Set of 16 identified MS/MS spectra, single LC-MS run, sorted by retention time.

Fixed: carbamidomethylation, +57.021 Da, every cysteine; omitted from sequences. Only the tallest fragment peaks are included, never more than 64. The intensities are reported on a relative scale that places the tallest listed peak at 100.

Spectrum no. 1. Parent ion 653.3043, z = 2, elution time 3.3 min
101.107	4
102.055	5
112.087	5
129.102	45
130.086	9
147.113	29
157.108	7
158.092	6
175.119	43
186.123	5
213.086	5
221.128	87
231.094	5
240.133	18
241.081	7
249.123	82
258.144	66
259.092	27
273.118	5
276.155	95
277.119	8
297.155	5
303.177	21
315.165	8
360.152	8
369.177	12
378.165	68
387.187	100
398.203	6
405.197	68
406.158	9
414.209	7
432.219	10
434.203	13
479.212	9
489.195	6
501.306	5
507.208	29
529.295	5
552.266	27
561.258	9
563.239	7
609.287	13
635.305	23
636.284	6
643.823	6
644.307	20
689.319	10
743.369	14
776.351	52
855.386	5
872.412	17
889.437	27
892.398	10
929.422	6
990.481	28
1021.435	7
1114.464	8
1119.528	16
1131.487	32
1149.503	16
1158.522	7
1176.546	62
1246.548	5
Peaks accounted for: y1+ at 175.119 | y4+ at 434.203 | y5+ at 563.239 | y8+ at 892.398 | y9+ at 1021.435 | y10+ at 1149.503 | b3+ at 414.209 | b6+ at 743.369 | b7+ at 872.412 | b8+ at 929.422 | b10+ at 1131.487 | y1-H2O+ at 157.108 | y1-NH3+ at 158.092 | y2-NH3+ at 273.118 | y3-NH3+ at 360.152 | b7-NH3+ at 855.386 | b10-NH3+ at 1114.464 | precursor-H2O++ at 644.307 | imm(E) at 102.055 | imm(R-NH3) at 112.087
First choice: RQESLEEGSDR
Confidence in the match: 0.99
Also possible: none close
Chemical formula: C50H84N18O23
Precursor mass error: -1.2 ppm
Explained intensity: 17%
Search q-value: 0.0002

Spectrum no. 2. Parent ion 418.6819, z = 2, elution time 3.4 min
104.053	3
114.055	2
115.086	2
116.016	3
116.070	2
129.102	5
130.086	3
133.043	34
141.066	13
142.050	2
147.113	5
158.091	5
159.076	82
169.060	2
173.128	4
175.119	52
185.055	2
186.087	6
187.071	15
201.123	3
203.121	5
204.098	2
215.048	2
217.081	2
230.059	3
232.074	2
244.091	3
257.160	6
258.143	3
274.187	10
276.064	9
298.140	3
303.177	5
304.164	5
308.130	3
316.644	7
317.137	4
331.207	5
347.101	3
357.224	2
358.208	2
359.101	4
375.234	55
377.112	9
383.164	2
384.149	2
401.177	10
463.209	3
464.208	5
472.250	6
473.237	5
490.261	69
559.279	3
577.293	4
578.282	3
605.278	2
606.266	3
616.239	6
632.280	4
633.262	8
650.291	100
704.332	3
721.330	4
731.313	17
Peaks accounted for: y1+ at 175.119 | y2+ at 274.187 | y3+ at 375.234 | y4+ at 490.261 | y5+ at 650.291 | y6+ at 721.330 | b2+ at 187.071 | b3+ at 347.101 | y1-NH3+ at 158.091 | y2-NH3+ at 257.160 | y3-H2O+ at 357.224 | y3-NH3+ at 358.208 | y4-H2O+ at 472.250 | y4-NH3+ at 473.237 | y5-H2O+ at 632.280 | y5-NH3+ at 633.262 | y5-H2O++ at 316.644 | y5-NH3++ at 317.137 | b2-H2O+ at 169.060 | a2+ at 159.076 | int. TV-CO at 173.128 | int. TV at 201.123 | int. DT at 217.081 | int. AC at 232.074 | int. CD at 276.064 | int. CDT-H2O at 359.101 | int. CDT at 377.112 | imm(C(cam)) at 133.043
First choice: DACDTVR
Confidence in the match: 0.99
Also possible: none close
Chemical formula: C31H53N11O14S
Precursor mass error: -0.2 ppm
Explained intensity: 77%
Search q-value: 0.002

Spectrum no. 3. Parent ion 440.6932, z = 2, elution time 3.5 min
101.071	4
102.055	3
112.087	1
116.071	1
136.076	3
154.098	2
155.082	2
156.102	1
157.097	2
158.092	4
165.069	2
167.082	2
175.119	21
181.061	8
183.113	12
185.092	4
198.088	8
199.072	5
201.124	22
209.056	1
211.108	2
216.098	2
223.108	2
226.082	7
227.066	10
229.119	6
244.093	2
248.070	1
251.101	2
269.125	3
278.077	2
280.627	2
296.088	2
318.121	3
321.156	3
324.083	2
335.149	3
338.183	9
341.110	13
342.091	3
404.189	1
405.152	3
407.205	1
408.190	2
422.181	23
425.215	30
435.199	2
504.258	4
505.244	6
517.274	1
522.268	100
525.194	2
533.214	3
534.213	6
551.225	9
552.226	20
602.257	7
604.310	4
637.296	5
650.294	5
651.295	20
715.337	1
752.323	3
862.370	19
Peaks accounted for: y1+ at 175.119 | y2+ at 338.183 | y3+ at 425.215 | y4+ at 522.268 | y5+ at 637.296 | y6+ at 752.323 | b2+ at 244.093 | y1-NH3+ at 158.092 | y2-NH3+ at 321.156 | y3-H2O+ at 407.205 | y3-NH3+ at 408.190 | y4-H2O+ at 504.258 | y4-NH3+ at 505.244 | b2-H2O+ at 226.082 | b2-NH3+ at 227.066 | b3-H2O+ at 341.110 | b3-NH3+ at 342.091 | b5-H2O+ at 525.194 | a1+ at 101.071 | a2+ at 216.098 | int. PS-CO at 157.097 | int. PS-H2O at 167.082 | int. PS at 185.092 | int. SY-CO at 223.108 | int. SY at 251.101 | imm(R-NH3) at 112.087 | imm(Y) at 136.076
First choice: QDDPSYR
Confidence in the match: 0.99
Also possible: none close
Chemical formula: C36H53N11O15
Precursor mass error: -0.5 ppm
Explained intensity: 53%
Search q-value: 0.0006

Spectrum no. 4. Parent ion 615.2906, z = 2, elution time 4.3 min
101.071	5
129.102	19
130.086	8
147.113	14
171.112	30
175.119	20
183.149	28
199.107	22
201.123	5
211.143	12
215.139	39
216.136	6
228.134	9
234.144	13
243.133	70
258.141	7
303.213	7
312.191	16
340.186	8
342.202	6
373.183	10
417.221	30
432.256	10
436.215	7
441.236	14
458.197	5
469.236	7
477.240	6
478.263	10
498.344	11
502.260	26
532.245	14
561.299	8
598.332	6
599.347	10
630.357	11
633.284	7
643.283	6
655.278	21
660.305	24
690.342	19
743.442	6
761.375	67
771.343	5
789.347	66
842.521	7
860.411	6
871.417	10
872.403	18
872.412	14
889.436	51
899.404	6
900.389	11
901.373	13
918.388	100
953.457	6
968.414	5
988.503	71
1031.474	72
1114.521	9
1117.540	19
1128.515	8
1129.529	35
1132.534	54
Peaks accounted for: y1+ at 175.119 | y3+ at 417.221 | y4+ at 532.245 | y5+ at 660.305 | y6+ at 789.347 | y7+ at 918.388 | y8+ at 1031.474 | y9+ at 1128.515 | b2+ at 199.107 | b3+ at 312.191 | b4+ at 441.236 | y5-NH3+ at 643.283 | y6-H2O+ at 771.343 | y7-H2O+ at 900.389 | y7-NH3+ at 901.373 | a2+ at 171.112 | int. PLE at 340.186 | imm(Q) at 101.071
First choice: TPLEEQDQNR
Confidence in the match: 0.99
Also possible: none close
Chemical formula: C49H80N16O21
Precursor mass error: -1.4 ppm
Explained intensity: 37%
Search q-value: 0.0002

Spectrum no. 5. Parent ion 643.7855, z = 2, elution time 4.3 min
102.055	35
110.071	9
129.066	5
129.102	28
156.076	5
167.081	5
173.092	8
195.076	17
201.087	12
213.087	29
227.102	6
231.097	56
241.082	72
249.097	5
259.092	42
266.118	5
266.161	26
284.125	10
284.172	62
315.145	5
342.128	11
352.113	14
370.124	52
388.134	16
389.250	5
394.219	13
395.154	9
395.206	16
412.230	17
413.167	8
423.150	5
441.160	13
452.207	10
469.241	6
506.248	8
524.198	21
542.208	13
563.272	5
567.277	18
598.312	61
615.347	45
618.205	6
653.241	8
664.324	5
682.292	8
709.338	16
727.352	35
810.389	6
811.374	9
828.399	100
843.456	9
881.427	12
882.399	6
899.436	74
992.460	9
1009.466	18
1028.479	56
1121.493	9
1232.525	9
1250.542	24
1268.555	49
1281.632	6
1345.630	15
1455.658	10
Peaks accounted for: y2+ at 284.172 | y3+ at 412.230 | y4+ at 598.312 | y5+ at 727.352 | y6+ at 828.399 | y7+ at 899.436 | y8+ at 1028.479 | b2+ at 259.092 | b3+ at 388.134 | y1-H2O+ at 129.102 | y2-H2O+ at 266.161 | y3-H2O+ at 394.219 | y3-NH3+ at 395.206 | y5-H2O+ at 709.338 | y6-H2O+ at 810.389 | y6-NH3+ at 811.374 | y7-H2O+ at 881.427 | b2-H2O+ at 241.082 | b3-H2O+ at 370.124 | b4-H2O+ at 441.160 | b5-H2O+ at 542.208 | a1+ at 102.055 | a2+ at 231.097 | int. AT at 173.092 | int. EA at 201.087 | int. WQ at 315.145 | int. WQH at 452.207 | imm(H) at 110.071
First choice: EEEATEWQHK
Confidence in the match: 0.99
Also possible: none close
Chemical formula: C55H79N15O21
Precursor mass error: -0.8 ppm
Explained intensity: 67%
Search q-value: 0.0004
Probable second peptide in the scan: ETKPEPM(ox)EEDLPENKK/3 at m/z 643.97, with y3+ at 389.250 | y5+ at 615.347 | y7+ at 843.456 | y11+ at 1345.630

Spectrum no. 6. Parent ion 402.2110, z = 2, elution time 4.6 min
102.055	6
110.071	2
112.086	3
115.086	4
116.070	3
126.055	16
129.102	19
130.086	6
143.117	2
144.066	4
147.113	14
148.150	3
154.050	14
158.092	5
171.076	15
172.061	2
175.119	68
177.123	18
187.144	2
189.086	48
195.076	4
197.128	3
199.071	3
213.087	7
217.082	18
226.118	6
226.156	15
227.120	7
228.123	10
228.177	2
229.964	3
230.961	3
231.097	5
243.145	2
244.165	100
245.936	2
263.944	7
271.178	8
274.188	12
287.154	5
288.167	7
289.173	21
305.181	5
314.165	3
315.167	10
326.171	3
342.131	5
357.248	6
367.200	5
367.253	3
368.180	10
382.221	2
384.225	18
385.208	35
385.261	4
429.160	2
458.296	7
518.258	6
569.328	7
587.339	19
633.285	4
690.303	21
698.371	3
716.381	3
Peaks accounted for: y1+ at 147.113 | y2+ at 244.165 | y3+ at 357.248 | y4+ at 458.296 | y5+ at 587.339 | y6+ at 716.381 | b2+ at 217.082 | y1-H2O+ at 129.102 | y1-NH3+ at 130.086 | y2-H2O+ at 226.156 | y5-H2O+ at 569.328 | y6-H2O+ at 698.371 | b2-H2O+ at 199.071 | b4-H2O+ at 429.160 | a2+ at 189.086 | imm(E) at 102.055
First choice: SEETLPK
Confidence in the match: 0.99
Also possible: none close
Chemical formula: C34H58N8O14
Precursor mass error: +0.2 ppm
Explained intensity: 40%
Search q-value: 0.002

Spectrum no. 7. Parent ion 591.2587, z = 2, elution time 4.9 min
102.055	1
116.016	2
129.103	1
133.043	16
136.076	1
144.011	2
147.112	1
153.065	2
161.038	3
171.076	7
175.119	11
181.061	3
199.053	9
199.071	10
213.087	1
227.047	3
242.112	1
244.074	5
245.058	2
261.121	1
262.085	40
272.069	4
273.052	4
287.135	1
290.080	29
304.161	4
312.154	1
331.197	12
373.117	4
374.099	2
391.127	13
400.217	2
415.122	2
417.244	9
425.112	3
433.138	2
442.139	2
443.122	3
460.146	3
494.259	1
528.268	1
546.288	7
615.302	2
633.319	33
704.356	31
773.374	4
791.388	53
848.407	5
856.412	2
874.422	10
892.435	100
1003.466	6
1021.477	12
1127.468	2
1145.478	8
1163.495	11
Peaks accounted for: y1+ at 175.119 | y2+ at 304.161 | y3+ at 417.244 | y4+ at 546.288 | y5+ at 633.319 | y6+ at 704.356 | y7+ at 791.388 | y8+ at 892.435 | y9+ at 1021.477 | b2+ at 290.080 | b3+ at 391.127 | y2-NH3+ at 287.135 | y3-NH3+ at 400.217 | y5-H2O+ at 615.302 | y7-H2O+ at 773.374 | y8-H2O+ at 874.422 | y9-H2O+ at 1003.466 | b2-H2O+ at 272.069 | b3-H2O+ at 373.117 | b4-H2O+ at 460.146 | a1+ at 133.043 | a2+ at 262.085 | imm(E) at 102.055
First choice: CETSASELER
Confidence in the match: 0.99
Also possible: none close
Chemical formula: C45H76N14O21S
Precursor mass error: -0.1 ppm
Explained intensity: 78%
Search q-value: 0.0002

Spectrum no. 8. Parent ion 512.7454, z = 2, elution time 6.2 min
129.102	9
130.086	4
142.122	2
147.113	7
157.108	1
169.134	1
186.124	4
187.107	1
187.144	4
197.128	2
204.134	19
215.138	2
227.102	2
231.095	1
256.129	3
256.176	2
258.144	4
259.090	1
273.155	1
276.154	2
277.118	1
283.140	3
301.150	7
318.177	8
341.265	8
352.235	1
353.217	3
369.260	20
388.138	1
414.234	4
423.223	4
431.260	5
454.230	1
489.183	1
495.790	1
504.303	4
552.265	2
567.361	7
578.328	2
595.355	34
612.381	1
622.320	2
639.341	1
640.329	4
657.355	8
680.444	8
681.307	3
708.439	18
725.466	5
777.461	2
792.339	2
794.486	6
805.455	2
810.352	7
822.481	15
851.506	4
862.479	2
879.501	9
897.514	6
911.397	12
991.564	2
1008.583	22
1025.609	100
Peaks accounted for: y1+ at 147.113 | y2+ at 276.154 | y3+ at 423.223 | y4+ at 552.265 | y5+ at 681.307 | y6+ at 810.352 | y7+ at 911.397 | b2+ at 215.138 | y1-H2O+ at 129.102 | y1-NH3+ at 130.086 | y2-H2O+ at 258.144 | y6-H2O+ at 792.339 | b2-H2O+ at 197.128 | a2+ at 187.144
First choice: ITEEEFEK
Confidence in the match: 0.90
Also possible: none close
Chemical formula: C45H69N9O18
Precursor mass error: +0.2 ppm
Explained intensity: 15%
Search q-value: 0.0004

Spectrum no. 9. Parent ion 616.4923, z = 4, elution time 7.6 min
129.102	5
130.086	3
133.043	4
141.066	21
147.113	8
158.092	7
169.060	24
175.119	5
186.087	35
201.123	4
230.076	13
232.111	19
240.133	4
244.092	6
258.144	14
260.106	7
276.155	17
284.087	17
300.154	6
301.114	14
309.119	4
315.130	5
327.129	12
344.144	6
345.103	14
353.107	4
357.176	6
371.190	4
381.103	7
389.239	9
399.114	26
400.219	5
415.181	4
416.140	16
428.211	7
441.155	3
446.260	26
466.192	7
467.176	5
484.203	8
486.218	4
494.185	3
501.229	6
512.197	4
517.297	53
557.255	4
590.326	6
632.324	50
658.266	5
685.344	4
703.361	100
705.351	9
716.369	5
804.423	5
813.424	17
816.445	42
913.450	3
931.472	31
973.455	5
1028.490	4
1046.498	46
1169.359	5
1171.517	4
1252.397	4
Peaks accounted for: y1+ at 175.119 | y5+ at 590.326 | y6+ at 705.351 | y7+ at 804.423 | b4++ at 260.106 | b9+ at 1169.359 | y1-NH3+ at 158.092 | y9-H2O+ at 1046.498 | b10-H2O+ at 1252.397 | imm(C(cam)) at 133.043
First choice: HDHEMEDCDTEMEVDSSQLR
Confidence in the match: 0.90
Also possible: none close
Chemical formula: C95H147N29O42S3
Precursor mass error: -0.8 ppm
Explained intensity: 12%
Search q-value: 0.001

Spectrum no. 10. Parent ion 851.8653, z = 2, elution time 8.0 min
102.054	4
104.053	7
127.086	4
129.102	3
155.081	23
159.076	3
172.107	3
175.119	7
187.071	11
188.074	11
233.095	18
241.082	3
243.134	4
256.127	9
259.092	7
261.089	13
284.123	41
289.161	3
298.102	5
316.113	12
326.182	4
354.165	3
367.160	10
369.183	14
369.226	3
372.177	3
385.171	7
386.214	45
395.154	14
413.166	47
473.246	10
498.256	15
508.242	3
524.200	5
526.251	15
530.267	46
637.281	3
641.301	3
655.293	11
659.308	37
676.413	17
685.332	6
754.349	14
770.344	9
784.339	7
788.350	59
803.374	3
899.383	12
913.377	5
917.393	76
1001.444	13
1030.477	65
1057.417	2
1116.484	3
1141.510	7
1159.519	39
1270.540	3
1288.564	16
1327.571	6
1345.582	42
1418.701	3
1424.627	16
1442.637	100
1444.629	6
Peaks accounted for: y1+ at 175.119 | y3+ at 289.161 | y4+ at 386.214 | y5+ at 473.246 | y6+ at 530.267 | y7+ at 659.308 | y8+ at 788.350 | y9+ at 917.393 | y10+ at 1030.477 | y11+ at 1159.519 | y12+ at 1288.564 | y13+ at 1345.582 | y14+ at 1442.637 | b2+ at 261.089 | y4-NH3+ at 369.183 | y7-H2O+ at 641.301 | y8-H2O+ at 770.344 | y9-H2O+ at 899.383 | y11-H2O+ at 1141.510 | y12-H2O+ at 1270.540 | y13-H2O+ at 1327.571 | y14-H2O+ at 1424.627 | a2+ at 233.095 | int. PG-CO at 127.086 | int. PG at 155.081 | int. GE-CO at 159.076 | int. GE at 187.071 | int. EE-H2O at 241.082 | int. EL at 243.134 | int. EE at 259.092 | int. EPG at 284.123 | int. GEE-H2O at 298.102 | int. GEE at 316.113 | int. EEL-H2O at 354.165 | int. EEL at 372.177 | int. EPGE at 413.166 | int. PGEEL at 526.251 | int. PGEELE at 655.293 | imm(E) at 102.054 | imm(M) at 104.053
First choice: MEPGEELEEEGSPGGR
Confidence in the match: 0.99
Also possible: none close
Chemical formula: C68H107N19O30S
Precursor mass error: +0.5 ppm
Explained intensity: 83%
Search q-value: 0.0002

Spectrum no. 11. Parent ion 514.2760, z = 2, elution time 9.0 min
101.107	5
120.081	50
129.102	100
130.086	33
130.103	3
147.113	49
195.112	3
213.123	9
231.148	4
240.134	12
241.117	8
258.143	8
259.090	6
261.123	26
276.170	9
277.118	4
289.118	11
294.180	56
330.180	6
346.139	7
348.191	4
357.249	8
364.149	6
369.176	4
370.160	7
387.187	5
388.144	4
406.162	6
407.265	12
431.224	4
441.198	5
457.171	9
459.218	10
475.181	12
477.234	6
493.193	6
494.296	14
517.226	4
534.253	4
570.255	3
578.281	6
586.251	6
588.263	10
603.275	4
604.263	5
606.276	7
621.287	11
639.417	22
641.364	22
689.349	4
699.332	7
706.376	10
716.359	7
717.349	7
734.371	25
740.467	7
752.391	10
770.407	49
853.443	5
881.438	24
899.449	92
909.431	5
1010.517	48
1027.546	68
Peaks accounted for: y1+ at 147.113 | y2+ at 294.180 | y3+ at 407.265 | y4+ at 494.296 | y5+ at 641.364 | y6+ at 770.407 | y7+ at 899.449 | b2+ at 258.143 | b3+ at 387.187 | b4+ at 534.253 | b5+ at 621.287 | b6+ at 734.371 | b7+ at 881.438 | y1-H2O+ at 129.102 | y1-NH3+ at 130.086 | y2-H2O+ at 276.170 | y6-H2O+ at 752.391 | b2-H2O+ at 240.134 | b2-NH3+ at 241.117 | b3-H2O+ at 369.176 | b3-NH3+ at 370.160 | b4-NH3+ at 517.226 | b5-H2O+ at 603.275 | b5-NH3+ at 604.263 | b6-H2O+ at 716.359 | b6-NH3+ at 717.349 | a1+ at 101.107 | a6+ at 706.376 | a7+ at 853.443 | precursor+ at 1027.546 | int. EE at 259.090 | int. EF at 277.118 | int. FSL-H2O at 330.180 | int. EFS-H2O at 346.139 | int. FSL at 348.191 | int. EFS at 364.149 | int. EEF at 406.162 | int. EFSL at 477.234 | int. EEFS at 493.193 | imm(F) at 120.081 | y1-H2O+ M+1 at 130.103
First choice: KEEFSLFK
Confidence in the match: 0.99
Also possible: none close
Chemical formula: C49H74N10O14
Precursor mass error: -1.1 ppm
Explained intensity: 77%
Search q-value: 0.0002

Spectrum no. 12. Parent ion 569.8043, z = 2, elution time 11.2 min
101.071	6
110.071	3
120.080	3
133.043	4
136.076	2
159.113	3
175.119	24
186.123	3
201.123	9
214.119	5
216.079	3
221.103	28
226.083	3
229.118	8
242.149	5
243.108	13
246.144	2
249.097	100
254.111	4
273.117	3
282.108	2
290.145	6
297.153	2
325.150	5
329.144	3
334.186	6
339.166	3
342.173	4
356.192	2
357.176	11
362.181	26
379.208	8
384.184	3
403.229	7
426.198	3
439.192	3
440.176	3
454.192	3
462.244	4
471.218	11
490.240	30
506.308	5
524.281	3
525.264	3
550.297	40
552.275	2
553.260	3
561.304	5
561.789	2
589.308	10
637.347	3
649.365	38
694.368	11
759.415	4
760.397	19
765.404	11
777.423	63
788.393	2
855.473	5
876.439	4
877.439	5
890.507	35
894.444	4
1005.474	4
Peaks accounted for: y1+ at 175.119 | y2+ at 290.145 | y3+ at 403.229 | y4+ at 550.297 | y5+ at 649.365 | y6+ at 777.423 | y7+ at 890.507 | b2+ at 249.097 | b3+ at 362.181 | b4+ at 490.240 | b5+ at 589.308 | y2-NH3+ at 273.117 | y6-H2O+ at 759.415 | y6-NH3+ at 760.397 | a2+ at 221.103 | a3+ at 334.186 | a4+ at 462.244 | int. ID-CO at 201.123 | int. ID at 229.118 | int. IQ at 242.149 | int. HIQ at 379.208 | imm(Q) at 101.071 | imm(H) at 110.071 | imm(F) at 120.080
First choice: (pyro)-QHIQVFIDR
Confidence in the match: 0.99
Also possible: none close
Chemical formula: C52H79N15O14
Precursor mass error: +0.8 ppm
Explained intensity: 74%
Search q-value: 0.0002

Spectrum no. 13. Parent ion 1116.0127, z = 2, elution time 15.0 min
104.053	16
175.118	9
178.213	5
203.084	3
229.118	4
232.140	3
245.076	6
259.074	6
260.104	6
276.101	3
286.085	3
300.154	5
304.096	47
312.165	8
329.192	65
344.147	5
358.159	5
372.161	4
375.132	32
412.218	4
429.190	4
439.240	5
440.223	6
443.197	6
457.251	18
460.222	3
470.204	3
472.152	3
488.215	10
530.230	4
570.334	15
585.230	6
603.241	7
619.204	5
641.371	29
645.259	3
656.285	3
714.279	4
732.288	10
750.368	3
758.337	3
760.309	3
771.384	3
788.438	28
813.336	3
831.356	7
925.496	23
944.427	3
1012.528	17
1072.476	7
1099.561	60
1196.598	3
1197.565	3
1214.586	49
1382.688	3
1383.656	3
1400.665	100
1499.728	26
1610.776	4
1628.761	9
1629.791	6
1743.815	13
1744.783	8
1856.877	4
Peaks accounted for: y1+ at 175.118 | y2+ at 232.140 | y3+ at 329.192 | y4+ at 457.251 | y5+ at 570.334 | y6+ at 641.371 | y7+ at 788.438 | y8+ at 925.496 | y9+ at 1012.528 | y10+ at 1099.561 | y11+ at 1214.586 | y12+ at 1400.665 | y13+ at 1499.728 | y13++ at 750.368 | y15+ at 1743.815 | y16+ at 1856.877 | b3+ at 304.096 | b4+ at 375.132 | b5+ at 488.215 | b6+ at 603.241 | b7+ at 732.288 | b8+ at 831.356 | y3-NH3+ at 312.165 | y4-H2O+ at 439.240 | y4-NH3+ at 440.223 | y11-NH3+ at 1197.565 | y14-H2O+ at 1610.776 | b3-H2O+ at 286.085 | b5-H2O+ at 470.204 | b6-H2O+ at 585.230 | b7-H2O+ at 714.279 | b8-H2O+ at 813.336 | a3+ at 276.101 | a5+ at 460.222 | int. MA at 203.084 | int. LD at 229.118 | int. DE at 245.076 | int. GMA at 260.104 | int. ALD at 300.154 | int. DEV at 344.147 | int. LDE at 358.159 | imm(M) at 104.053
First choice: DGMALDEVWDSSHFALQPGR
Confidence in the match: 0.99
Also possible: none close
Chemical formula: C97H143N27O32S
Precursor mass error: -0.2 ppm
Explained intensity: 87%
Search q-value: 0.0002

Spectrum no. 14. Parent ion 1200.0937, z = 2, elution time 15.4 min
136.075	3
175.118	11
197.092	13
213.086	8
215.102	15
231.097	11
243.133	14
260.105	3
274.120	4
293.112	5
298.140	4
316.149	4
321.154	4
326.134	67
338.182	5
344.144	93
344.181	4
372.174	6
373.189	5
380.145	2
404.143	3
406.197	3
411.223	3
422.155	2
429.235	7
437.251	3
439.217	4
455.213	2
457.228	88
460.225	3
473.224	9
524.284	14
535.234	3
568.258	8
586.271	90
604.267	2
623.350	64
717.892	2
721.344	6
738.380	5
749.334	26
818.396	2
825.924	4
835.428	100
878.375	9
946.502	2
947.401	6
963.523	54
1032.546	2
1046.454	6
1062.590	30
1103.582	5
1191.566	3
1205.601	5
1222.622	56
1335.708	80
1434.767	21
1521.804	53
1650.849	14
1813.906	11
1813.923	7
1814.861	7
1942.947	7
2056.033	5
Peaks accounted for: y1+ at 175.118 | y2+ at 338.182 | y3+ at 437.251 | y4+ at 524.284 | y5+ at 623.350 | y6+ at 738.380 | y7+ at 835.428 | y8+ at 963.523 | y9+ at 1062.590 | y10+ at 1222.622 | y11+ at 1335.708 | y12+ at 1434.767 | y12++ at 717.892 | y13+ at 1521.804 | y14+ at 1650.849 | y14++ at 825.924 | y15+ at 1813.923 | y16+ at 1942.947 | y17+ at 2056.033 | b2+ at 215.102 | b3+ at 344.144 | b4+ at 457.228 | b5+ at 586.271 | b6+ at 749.334 | b7+ at 878.375 | y2-NH3+ at 321.154 | y6-NH3+ at 721.344 | y7-NH3+ at 818.396 | y8-NH3+ at 946.502 | y10-NH3+ at 1205.601 | b2-H2O+ at 197.092 | b3-H2O+ at 326.134 | b4-H2O+ at 439.217 | b5-H2O+ at 568.258 | b8-H2O+ at 947.401 | a3+ at 316.149 | a4+ at 429.235 | int. PD at 213.086 | int. TE at 231.097 | int. EL at 243.133 | int. CV at 260.105 | int. LC at 274.120 | int. EY at 293.112 | int. TEL at 344.181 | int. ELE at 372.174 | int. VLC at 373.189 | int. YES at 380.145 | int. EYE-H2O at 404.143 | int. LEY at 406.197 | int. EYE at 422.155 | int. SVLC at 460.225 | int. TELE at 473.224 | imm(Y) at 136.075
First choice: (ac)-ATELEYESVLCVKPDVSVYR
Confidence in the match: 0.99
Also possible: none close
Chemical formula: C106H167N25O36S
Precursor mass error: +0.1 ppm
Explained intensity: 96%
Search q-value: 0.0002

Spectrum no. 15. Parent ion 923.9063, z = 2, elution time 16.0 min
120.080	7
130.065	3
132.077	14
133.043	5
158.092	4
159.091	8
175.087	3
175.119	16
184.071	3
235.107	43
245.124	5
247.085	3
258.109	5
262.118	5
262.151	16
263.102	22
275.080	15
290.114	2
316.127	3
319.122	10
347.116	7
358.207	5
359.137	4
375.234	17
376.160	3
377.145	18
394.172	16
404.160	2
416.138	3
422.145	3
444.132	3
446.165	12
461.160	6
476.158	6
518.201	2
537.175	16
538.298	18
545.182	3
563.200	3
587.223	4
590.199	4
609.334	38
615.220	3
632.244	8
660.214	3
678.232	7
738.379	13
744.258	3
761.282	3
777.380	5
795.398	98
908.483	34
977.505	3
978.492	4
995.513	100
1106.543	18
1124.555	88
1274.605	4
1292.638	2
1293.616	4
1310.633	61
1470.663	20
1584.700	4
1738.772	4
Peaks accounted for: y1+ at 175.119 | y2+ at 262.151 | y3+ at 375.234 | y4+ at 538.298 | y5+ at 609.334 | y6+ at 738.379 | y7+ at 795.398 | y8+ at 908.483 | y9+ at 995.513 | y10+ at 1124.555 | y11+ at 1310.633 | y12+ at 1470.663 | y13+ at 1584.700 | b2+ at 263.102 | b3+ at 377.145 | b4+ at 537.175 | y1-NH3+ at 158.092 | y2-NH3+ at 245.124 | y3-NH3+ at 358.207 | y7-H2O+ at 777.380 | y9-H2O+ at 977.505 | y9-NH3+ at 978.492 | y10-H2O+ at 1106.543 | y11-NH3+ at 1293.616 | b3-H2O+ at 359.137 | a2+ at 235.107 | int. NC-CO at 247.085 | int. GEA at 258.109 | int. FN at 262.118 | int. NC at 275.080 | int. WE at 316.127 | int. CW-CO at 319.122 | int. CW at 347.116 | int. FNC at 422.145 | int. NCW at 461.160 | int. CWE at 476.158 | int. NCWE at 590.199 | imm(F) at 120.080 | imm(C(cam)) at 133.043 | imm(W) at 159.091
First choice: DFNCWESLGEAYLSR
Confidence in the match: 0.99
Also possible: none close
Chemical formula: C81H115N21O27S
Precursor mass error: -0.6 ppm
Explained intensity: 87%
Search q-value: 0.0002

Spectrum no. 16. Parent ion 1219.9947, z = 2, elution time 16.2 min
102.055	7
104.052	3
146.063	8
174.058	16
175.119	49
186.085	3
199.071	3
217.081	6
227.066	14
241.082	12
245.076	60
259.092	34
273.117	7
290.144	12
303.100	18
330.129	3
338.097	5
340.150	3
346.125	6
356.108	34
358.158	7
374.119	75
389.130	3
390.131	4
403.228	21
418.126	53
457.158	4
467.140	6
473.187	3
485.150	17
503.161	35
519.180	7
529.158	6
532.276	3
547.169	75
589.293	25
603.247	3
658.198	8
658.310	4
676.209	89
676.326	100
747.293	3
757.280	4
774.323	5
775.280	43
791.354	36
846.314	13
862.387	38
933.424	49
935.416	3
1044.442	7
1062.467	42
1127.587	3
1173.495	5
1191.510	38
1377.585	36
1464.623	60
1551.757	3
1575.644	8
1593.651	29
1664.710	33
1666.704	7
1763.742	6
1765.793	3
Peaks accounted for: y1+ at 175.119 | y2+ at 290.144 | y3+ at 403.228 | y4+ at 532.276 | y5+ at 589.293 | y6+ at 676.326 | y7+ at 791.354 | y8+ at 862.387 | y9+ at 933.424 | y10+ at 1062.467 | y11+ at 1191.510 | y12+ at 1377.585 | y13+ at 1464.623 | y14+ at 1593.651 | y15+ at 1664.710 | b1+ at 174.058 | b2+ at 303.100 | b3+ at 418.126 | b4+ at 547.169 | b5+ at 676.209 | b6+ at 775.280 | b7+ at 846.314 | y2-NH3+ at 273.117 | y6-H2O+ at 658.310 | y7-NH3+ at 774.323 | y11-H2O+ at 1173.495 | y14-H2O+ at 1575.644 | b4-H2O+ at 529.158 | b5-H2O+ at 658.198 | a1+ at 146.063 | a3+ at 390.131 | int. ES-H2O at 199.071 | int. ES at 217.081 | int. ED-H2O at 227.066 | int. EE-H2O at 241.082 | int. ED at 245.076 | int. EE at 259.092 | int. EEA at 330.129 | int. EEV-H2O at 340.150 | int. EDE-H2O at 356.108 | int. EEV at 358.158 | int. EDE at 374.119 | int. DSGE at 389.130 | int. DEEV at 473.187 | int. EDEE at 503.161 | imm(E) at 102.055 | imm(M) at 104.052
First choice: (ac)-MEDEEVAESWEEAADSGEIDR
Confidence in the match: 0.99
Also possible: none close
Chemical formula: C99H147N25O45S
Precursor mass error: +1.8 ppm
Explained intensity: 93%
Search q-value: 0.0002

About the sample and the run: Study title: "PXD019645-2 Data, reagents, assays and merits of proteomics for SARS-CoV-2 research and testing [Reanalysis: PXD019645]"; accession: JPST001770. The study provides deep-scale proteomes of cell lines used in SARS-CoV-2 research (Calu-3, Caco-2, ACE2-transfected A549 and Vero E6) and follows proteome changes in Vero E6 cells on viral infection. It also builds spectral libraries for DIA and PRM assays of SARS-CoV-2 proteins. Digestion was done with trypsin. Instrument used: Orbitrap Fusion Lumos.